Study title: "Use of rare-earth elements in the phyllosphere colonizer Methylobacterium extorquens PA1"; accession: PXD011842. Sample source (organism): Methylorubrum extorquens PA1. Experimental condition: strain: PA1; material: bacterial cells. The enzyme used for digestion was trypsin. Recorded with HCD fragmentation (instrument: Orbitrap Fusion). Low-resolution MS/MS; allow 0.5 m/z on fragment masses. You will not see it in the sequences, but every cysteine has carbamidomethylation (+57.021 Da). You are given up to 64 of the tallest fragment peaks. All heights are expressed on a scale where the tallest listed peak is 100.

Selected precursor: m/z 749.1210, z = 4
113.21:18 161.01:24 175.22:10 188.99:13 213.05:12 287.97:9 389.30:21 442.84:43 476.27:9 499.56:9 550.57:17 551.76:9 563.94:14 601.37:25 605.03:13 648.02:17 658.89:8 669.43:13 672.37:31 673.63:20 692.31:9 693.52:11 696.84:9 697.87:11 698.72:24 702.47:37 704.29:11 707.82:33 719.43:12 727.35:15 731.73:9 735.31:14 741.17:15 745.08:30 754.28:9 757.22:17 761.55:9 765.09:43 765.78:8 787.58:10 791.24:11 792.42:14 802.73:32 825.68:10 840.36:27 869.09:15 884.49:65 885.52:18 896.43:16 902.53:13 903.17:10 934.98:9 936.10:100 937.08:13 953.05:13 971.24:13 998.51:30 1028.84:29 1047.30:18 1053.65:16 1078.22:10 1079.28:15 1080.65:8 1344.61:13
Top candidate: GMTGEILHVDAGYHVVGMKNPDAPDITR (high, 99%)
Modifications: none | Calculated monoisotopic mass: 2992.4535 Da | Precursor error: +0.5 ppm | Order taken from the database: G1-M2, T3-E5, A11-G12, V16-G17, P24-D25, I26-T27
What each peak is:
175.22 → y1
389.30 → y3
601.37 → y5
672.37 → y6
787.58 → y7
884.49 → y8
442.84 → y8++
998.51 → y9
563.94 → y10++
707.82 → y13++
757.22 → y14++
825.68 → y15++
605.03 → y16+++
971.24 → y18++
648.02 → y18+++
1028.84 → y19++
1078.22 → y20++
765.09 → y21+++
802.73 → y22+++
188.99 → b2
476.27 → b5
702.47 → b7
1053.65 → b10
1344.61 → b13
791.24 → b15++
869.09 → b17++
840.36 → b16++ or y23+++
885.52 → y8 M+1